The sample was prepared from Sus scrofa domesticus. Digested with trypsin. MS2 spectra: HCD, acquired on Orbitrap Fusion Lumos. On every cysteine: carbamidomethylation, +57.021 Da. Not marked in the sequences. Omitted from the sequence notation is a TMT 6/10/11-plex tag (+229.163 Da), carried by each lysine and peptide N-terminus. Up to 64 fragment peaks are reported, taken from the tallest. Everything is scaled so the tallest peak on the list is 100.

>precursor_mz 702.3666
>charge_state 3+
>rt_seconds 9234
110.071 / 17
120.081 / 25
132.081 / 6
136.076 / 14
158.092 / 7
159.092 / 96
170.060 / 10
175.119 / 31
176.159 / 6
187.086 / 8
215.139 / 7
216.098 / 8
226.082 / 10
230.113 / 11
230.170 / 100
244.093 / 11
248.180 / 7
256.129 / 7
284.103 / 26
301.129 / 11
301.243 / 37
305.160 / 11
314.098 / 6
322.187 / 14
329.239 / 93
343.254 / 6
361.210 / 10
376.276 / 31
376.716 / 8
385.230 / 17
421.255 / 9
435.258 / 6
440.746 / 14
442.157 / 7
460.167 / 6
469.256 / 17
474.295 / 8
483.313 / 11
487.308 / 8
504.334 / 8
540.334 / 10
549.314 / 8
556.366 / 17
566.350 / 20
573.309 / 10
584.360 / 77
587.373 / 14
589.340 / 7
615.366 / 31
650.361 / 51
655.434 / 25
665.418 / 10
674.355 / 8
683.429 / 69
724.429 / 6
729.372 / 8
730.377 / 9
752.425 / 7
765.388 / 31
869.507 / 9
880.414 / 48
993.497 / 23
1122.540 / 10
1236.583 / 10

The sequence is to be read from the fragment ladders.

The precursor ion at m/z 702.3666 carries charge 3+, so its neutral mass is 2104.078 Da.

y series, read from the C-terminus, starting from water plus a proton (19.018):
y1 175.119: +156.101 = R
y2 322.187: +147.068 = F
y3 421.255: +99.068 = V
y4 549.314: +128.059 = Q
y5 650.361: +101.047 = T
y6 765.388: +115.027 = D
y7 880.414: +115.026 = D
y8 993.497: +113.083 = L/I
y9 1122.540: +129.043 = E
y10 1236.583: +114.043 = N
Intact peptide (MH+) less the final y ion: 868.50 = a gap that this step does not resolve

Reading the b ions from the N-terminus, with a proton (1.007) as the start:
b1 329.239: +328.232 = V with the terminal +229.16
b3 483.313: +154.074 = possibly G + P (order not shown)
b4 584.360: +101.047 = T
b5 683.429: +99.069 = V
b6 869.507: +186.078 = W

So far the sequence reads V[154.074 Da]TVWNELDDTQVFR, with masses in place of the unread parts. L = Leu or Ile.

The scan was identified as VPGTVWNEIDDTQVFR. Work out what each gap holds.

154.074 Da is PG, whose residues add up to 154.074.
Peptide mass: 2104.079 Da (calculated).

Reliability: 99%
Marked peaks:
m/z 230.170: whole tag
m/z 159.092: imm. W
m/z 329.239: b1
m/z 584.360: b4
m/z 683.429: b5
m/z 650.361: y5
m/z 880.414: y7
m/z 301.243: a1
m/z 175.119: y1
m/z 765.388: y6
m/z 120.081: imm. F
m/z 655.434: a5
m/z 993.497: y8
m/z 566.350: b4-H2O
m/z 556.366: a4
m/z 322.187: y2
m/z 483.313: b3
m/z 301.129: WN internal
m/z 244.093: NE internal
m/z 230.113: TQ internal
m/z 305.160: y2-NH3
m/z 665.418: b5-H2O
m/z 1122.540: y9
m/z 226.082: NE-H2O internal
m/z 1236.583: y10
m/z 421.255: y3
m/z 869.507: b6
m/z 216.098: NE-CO internal
m/z 549.314: y4
m/z 158.092: y1-NH3
m/z 256.129: PGT internal
m/z 460.167: DDTQ internal